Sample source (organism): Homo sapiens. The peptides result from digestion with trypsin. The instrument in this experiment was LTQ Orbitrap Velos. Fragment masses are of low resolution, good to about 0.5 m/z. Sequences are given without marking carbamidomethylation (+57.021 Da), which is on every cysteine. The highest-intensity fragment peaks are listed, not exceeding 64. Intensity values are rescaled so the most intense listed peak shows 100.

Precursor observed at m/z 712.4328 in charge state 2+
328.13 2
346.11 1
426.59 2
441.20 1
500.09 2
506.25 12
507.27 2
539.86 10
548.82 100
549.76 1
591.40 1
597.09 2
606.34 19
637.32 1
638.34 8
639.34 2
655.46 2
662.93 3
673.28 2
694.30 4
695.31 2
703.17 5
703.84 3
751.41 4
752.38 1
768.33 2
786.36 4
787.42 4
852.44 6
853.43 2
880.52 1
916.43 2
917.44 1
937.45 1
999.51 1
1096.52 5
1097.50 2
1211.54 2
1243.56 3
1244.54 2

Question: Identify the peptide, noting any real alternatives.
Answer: VLDPFTIK(+4)PLDR(+6)
Est. probability: 99%

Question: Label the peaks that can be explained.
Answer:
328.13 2 b3
346.11 1 ?
426.59 2 ?
441.20 1 ?
500.09 2 ?
506.25 12 y4
507.27 2 y4 M+1
539.86 10 y9-18^2
548.82 100 y9^2
549.76 1 ?
591.40 1 ?
597.09 2 ?
606.34 19 y10^2
637.32 1 ?
638.34 8 y5
639.34 2 y5 M+1
655.46 2 ?
662.93 3 y11^2
673.28 2 b6
694.30 4 ?
695.31 2 ?
703.17 5 ?
703.84 3 ?
751.41 4 y6
752.38 1 y6 M+1
768.33 2 b7-18
786.36 4 b7
787.42 4 ?
852.44 6 y7
853.43 2 y7 M+1
880.52 1 ?
916.43 2 ?
917.44 1 ?
937.45 1 ?
999.51 1 ?
1096.52 5 y9
1097.50 2 y9 M+1
1211.54 2 y10
1243.56 3 b11
1244.54 2 b11 M+1

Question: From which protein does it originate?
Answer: Transketolase (TKT, P29401), residues 531 to 542.

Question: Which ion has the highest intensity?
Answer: The ion observed at m/z 548.82 is y9^2. It represents the last 9 residues (PFTIKPLDR), charge 2+.

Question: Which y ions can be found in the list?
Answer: y4, y5, y6, y7, y9, y10 and y11.